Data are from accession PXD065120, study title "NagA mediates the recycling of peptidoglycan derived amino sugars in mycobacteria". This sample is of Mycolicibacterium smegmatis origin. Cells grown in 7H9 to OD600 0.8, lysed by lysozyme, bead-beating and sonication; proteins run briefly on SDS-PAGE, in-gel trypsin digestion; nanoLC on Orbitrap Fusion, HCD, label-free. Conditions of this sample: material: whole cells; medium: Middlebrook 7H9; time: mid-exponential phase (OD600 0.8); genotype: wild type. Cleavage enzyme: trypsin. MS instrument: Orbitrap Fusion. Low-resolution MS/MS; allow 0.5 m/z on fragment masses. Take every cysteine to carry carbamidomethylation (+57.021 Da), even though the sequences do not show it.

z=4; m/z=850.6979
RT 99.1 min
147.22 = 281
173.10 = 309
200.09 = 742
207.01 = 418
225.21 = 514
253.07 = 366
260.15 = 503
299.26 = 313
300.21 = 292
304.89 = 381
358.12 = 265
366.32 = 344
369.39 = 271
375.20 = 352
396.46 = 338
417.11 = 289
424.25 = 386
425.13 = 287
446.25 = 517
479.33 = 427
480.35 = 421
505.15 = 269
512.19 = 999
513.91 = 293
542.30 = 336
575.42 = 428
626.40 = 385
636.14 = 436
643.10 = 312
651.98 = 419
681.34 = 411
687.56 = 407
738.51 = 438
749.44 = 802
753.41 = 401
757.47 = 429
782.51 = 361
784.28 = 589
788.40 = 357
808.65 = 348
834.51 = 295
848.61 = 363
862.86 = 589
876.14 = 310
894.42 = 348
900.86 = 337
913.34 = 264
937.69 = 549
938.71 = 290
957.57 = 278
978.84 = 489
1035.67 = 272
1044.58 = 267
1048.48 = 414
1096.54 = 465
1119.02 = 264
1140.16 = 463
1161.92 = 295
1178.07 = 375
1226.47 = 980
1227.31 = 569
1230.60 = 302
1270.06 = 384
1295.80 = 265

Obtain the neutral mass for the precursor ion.
Computed: 3398.762 Da. Method: (m/z − 1.00728) × 4.

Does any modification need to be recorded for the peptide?
No modification to report.

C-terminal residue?
That is lysine (K).

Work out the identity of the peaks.
- y4, 512.19
- y21++, 1226.47
- b8, 749.44
- b22+++, 784.28
- y8, 937.69
- b2, 225.21
- y2, 260.15
- y6, 738.51
- y19+++, 753.41
- y22++, 1270.06
- y20++, 1178.07
- y3, 375.20
- a9, 834.51
- y8 13C, 938.71
- y1, 147.22
- b20-H2O++, 1044.58
- y3-NH3, 358.12

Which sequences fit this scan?
HSTPGVGLISPPPHHDIYSIEDLAQLIHDLK, 99%

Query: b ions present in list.
b2, b8 and b22.

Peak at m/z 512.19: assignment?
m/z: 512.19 | Ion: y4 | Description: the last 4 residues (HDLK), charge 1+